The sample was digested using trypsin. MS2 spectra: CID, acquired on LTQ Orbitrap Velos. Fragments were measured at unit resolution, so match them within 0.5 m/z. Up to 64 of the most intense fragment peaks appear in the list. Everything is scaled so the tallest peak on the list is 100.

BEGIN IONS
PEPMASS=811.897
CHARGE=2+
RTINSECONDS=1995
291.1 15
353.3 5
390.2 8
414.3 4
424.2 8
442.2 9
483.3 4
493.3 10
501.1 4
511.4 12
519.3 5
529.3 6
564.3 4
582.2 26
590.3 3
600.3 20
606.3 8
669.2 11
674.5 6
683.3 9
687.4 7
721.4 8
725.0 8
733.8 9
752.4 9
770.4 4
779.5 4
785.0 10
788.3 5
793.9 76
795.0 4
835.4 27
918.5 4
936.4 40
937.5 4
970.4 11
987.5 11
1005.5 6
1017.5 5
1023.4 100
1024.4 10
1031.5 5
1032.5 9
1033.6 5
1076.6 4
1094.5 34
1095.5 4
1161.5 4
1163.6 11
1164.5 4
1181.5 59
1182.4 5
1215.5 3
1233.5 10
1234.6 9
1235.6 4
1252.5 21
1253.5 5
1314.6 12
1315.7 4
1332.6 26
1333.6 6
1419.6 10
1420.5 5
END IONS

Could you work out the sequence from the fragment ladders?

The precursor is at m/z 811.897, its charge is 2+, and its neutral mass is 1621.779 Da.

Start at 19.018 (water plus a proton) and follow the y series from the C-terminus:
y 291.1: +272.1 = a gap (residues unknown)
y 390.2: +99.1 = V
y 519.3: +129.1 = E
y 606.3: +87.0 = S
y 721.4: +115.1 = D
y 835.4: +114.0 = N
y 936.4: +101.0 = T
y 1023.4: +87.0 = S
y 1094.5: +71.1 = A
y 1181.5: +87.0 = S
y 1252.5: +71.0 = A
Taking the last y ion from MH+ leaves 370.3 = a gap (residues unknown)

Take a proton (1.007) as the start and read the b series from the N-terminus:
b 442.2: +441.2 = a gap (residues unknown)
b 529.3: +87.1 = S
b 600.3: +71.0 = A
b 687.4: +87.1 = S
b 788.3: +100.9 = T
b 1017.5: +229.2 = a gap consistent with D + N, or K/Q + T
b 1233.5: +216.0 = a gap consistent with C + L/I, or D + T, or E + S
b 1332.6: +99.1 = V
b 1419.6: +87.0 = S
From the last b ion to the whole peptide (MH+ - H2O): 185.2 = a gap consistent with A + N, or G + K/Q

Combined: <370.3>ASASTNDSEVS<185.2>. These steps give only the mass of each gap.

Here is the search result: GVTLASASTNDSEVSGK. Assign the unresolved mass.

- GVTL: calculated 370.222, observed 370.3
- GK: calculated 185.116, observed 185.2
The peptide's calculated mass is 1621.780 Da.

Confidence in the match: high
Marked peaks: 291.1 = y3+; 390.2 = y4+; 519.3 = y5+; 606.3 = y6+; 721.4 = y7+; 835.4 = y8+; 936.4 = y9+; 1023.4 = y10+; 1094.5 = y11+; 1181.5 = y12+; 1252.5 = y13+; 683.3 = y14++; 733.8 = y15++; 442.2 = b5+; 529.3 = b6+; 600.3 = b7+; 687.4 = b8+; 788.3 = b9+; 1017.5 = b11+; 1233.5 = b13+; 1332.6 = b14+; 1419.6 = b15+; 918.5 = y9-H2O+; 1005.5 = y10-H2O+; 1163.6 = y12-H2O+; 353.3 = b4-H2O+; 424.2 = b5-H2O+; 511.4 = b6-H2O+; 770.4 = b9-H2O+; 1215.5 = b13-H2O+; 1314.6 = b14-H2O+; 414.3 = a5+; 582.2 = b7-H2O+ or y12-H2O++; 937.5 = y9+ M+1; 1024.4 = y10+ M+1; 1095.5 = y11+ M+1; 1182.4 = y12+ M+1; 1234.6 = b13+ M+1; 1253.5 = y13+ M+1; 1333.6 = b14+ M+1; 1420.5 = b15+ M+1